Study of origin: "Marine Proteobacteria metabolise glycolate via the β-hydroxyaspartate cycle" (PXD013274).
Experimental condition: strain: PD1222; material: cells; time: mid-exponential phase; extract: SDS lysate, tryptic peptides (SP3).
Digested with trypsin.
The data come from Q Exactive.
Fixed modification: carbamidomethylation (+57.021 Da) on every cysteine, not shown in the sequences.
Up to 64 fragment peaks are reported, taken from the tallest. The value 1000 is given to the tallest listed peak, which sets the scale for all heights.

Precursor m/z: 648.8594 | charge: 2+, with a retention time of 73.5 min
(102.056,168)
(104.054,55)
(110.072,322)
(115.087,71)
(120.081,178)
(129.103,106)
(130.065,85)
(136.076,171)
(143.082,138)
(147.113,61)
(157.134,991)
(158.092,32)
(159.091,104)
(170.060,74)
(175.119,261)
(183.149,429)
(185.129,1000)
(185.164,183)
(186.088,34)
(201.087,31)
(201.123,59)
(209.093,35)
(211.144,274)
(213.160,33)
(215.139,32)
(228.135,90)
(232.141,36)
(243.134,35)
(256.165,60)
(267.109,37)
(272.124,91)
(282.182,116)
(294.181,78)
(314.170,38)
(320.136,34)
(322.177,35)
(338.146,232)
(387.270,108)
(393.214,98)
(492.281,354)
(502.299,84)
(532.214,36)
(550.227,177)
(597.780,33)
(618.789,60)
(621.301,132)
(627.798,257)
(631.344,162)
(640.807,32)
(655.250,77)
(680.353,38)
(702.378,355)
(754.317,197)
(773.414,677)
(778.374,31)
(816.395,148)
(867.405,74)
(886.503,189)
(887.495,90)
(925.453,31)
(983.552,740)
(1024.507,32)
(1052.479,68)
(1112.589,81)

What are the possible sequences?
ALEPLAAEDIVR, probability 0.99

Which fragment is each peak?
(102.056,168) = imm E
(104.054,55) = unknown
(110.072,322) = unknown
(115.087,71) = int. AA-28
(120.081,178) = unknown
(129.103,106) = unknown
(130.065,85) = unknown
(136.076,171) = unknown
(143.082,138) = int. AA
(147.113,61) = unknown
(157.134,991) = a2
(158.092,32) = y1-17
(159.091,104) = unknown
(170.060,74) = unknown
(175.119,261) = y1
(183.149,429) = int. PL-28
(185.129,1000) = b2
(185.164,183) = int. IV-28
(186.088,34) = unknown
(201.087,31) = int. AE
(201.123,59) = unknown
(209.093,35) = unknown
(211.144,274) = int. PL
(213.160,33) = int. IV
(215.139,32) = int. LE-28
(228.135,90) = unknown
(232.141,36) = unknown
(243.134,35) = int. LE
(256.165,60) = int. LAA
(267.109,37) = unknown
(272.124,91) = int. AAE
(282.182,116) = int. PLA
(294.181,78) = unknown
(314.170,38) = b3
(320.136,34) = unknown
(322.177,35) = unknown
(338.146,232) = unknown
(387.270,108) = y3
(393.214,98) = b4-18
(492.281,354) = y9^2+
(502.299,84) = y4
(532.214,36) = unknown
(550.227,177) = unknown
(597.780,33) = unknown
(618.789,60) = unknown
(621.301,132) = unknown
(627.798,257) = unknown
(631.344,162) = y5
(640.807,32) = unknown
(655.250,77) = unknown
(680.353,38) = unknown
(702.378,355) = y6
(754.317,197) = unknown
(773.414,677) = y7
(778.374,31) = unknown
(816.395,148) = unknown
(867.405,74) = unknown
(886.503,189) = y8
(887.495,90) = unknown
(925.453,31) = unknown
(983.552,740) = y9
(1024.507,32) = unknown
(1052.479,68) = unknown
(1112.589,81) = y10

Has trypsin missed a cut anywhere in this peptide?
There are none.

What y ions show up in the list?
y1, y3, y4, y5, y6, y7, y8, y9 and y10.

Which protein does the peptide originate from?
Glucose-6-phosphate 1-dehydrogenase (zwf, A1B3F0), residues 287 to 298.